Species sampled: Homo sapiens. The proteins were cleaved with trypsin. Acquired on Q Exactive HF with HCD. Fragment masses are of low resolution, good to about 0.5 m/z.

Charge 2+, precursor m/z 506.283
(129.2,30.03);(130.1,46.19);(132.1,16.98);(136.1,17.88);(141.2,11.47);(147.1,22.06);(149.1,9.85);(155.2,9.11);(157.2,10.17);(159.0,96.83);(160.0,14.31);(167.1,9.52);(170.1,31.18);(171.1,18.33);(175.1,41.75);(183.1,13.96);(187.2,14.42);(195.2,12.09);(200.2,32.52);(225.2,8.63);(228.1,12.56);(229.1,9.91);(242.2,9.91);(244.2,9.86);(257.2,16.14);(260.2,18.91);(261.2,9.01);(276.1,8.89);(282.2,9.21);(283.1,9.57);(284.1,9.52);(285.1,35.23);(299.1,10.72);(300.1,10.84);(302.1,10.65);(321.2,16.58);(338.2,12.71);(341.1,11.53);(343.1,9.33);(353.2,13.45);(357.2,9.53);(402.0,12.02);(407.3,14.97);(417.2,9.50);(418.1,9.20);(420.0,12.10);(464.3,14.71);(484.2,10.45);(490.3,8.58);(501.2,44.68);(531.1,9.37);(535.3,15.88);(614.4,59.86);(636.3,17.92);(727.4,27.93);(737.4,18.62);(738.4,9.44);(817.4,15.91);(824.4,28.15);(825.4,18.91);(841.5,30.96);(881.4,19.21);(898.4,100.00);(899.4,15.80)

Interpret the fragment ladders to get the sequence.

Precursor: m/z 506.283; charge: 2+; neutral mass: 1010.551 Da.

y ladder, starting at 19.018 for water plus a proton, read from the C-terminus:
y1 175.1: +156.1 = R
y2 338.2: +163.1 = Y
y3 501.2: +163.0 = Y
y4 614.4: +113.2 = L/I
y5 727.4: +113.0 = L/I
y6 841.5: +114.1 = N
y7 898.4: +56.9 = G
Intact peptide (MH+) less the final y ion: 113.2 = L/I

b series, N-terminal residue first, counted from a proton (1.007):
b2 171.1: +170.1 = maybe A + V, or G + L/I; order not shown
b3 285.1: +114.0 = N

matched_peptide = IGNLLYYR; calculated_mass = 1010.555 Da. The steps do not tell L from I, so the letters chosen there are not shown by the ladders.

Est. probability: 0.99
Peaks accounted for: 175.1 y1, 338.2 y2, 501.2 y3, 614.4 y4, 727.4 y5, 841.5 y6, 898.4 y7, 171.1 b2, 285.1 b3, 321.2 y2-NH3, 484.2 y3-NH3, 824.4 y6-NH3, 257.2 a3, 136.1 immonium Y, 825.4 y6-NH3 isotope, 899.4 y7 isotope